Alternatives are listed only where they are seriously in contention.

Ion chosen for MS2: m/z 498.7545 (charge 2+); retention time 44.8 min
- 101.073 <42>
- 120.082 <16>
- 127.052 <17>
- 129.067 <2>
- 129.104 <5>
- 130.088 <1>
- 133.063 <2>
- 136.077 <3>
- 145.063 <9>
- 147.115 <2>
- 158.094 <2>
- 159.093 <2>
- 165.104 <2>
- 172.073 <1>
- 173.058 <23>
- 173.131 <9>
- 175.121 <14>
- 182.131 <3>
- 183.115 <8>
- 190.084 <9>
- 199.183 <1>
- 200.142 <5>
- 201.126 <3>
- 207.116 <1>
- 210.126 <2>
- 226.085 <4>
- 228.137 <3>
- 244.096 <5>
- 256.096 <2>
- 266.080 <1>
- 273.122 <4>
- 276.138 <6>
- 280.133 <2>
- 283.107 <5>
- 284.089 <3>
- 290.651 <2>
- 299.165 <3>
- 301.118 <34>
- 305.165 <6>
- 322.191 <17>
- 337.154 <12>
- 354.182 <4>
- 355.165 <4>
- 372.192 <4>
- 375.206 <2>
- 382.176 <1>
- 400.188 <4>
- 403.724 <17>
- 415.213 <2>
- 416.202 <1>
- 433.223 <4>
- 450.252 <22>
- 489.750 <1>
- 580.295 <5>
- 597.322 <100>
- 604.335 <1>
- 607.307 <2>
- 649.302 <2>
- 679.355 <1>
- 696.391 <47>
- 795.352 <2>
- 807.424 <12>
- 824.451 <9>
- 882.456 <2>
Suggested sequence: GDQVFQFR (prob. 0.99)
Elemental formula: C45H65N13O13; Calculated monoisotopic mass: 995.4825 Da; Precursor mass error: +12.0 ppm; Share of listed intensity explained: 76%
Peak labels: imm(Q) (101.07) | imm(F) (120.08) | a2 (145.06) | y1-NH3 (158.09) | b2 (173.06) | y1 (175.12) | int. QV-CO (200.14) | int. QV (228.14) | int. DQ (244.10) | a3 (273.12) | int. FQ (276.14) | b3-H2O (283.11) | b3-NH3 (284.09) | y4-NH3²⁺ (290.65) | y4²⁺ (299.17) | b3 (301.12) | y2-NH3 (305.17) | y2 (322.19) | a4 (372.19) | int. QVF (375.21) | b4-H2O (382.18) | b4 (400.19) | y3-NH3 (433.22) | y3 (450.25) | precursor-H2O²⁺ (489.75) | y4-NH3 (580.30) | y4 (597.32) | y5 (696.39) | y6-NH3 (807.42) | y6 (824.45)

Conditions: Proteins were proteolysed with trypsin. MS2 spectra: HCD, acquired on Q Exactive HF-X.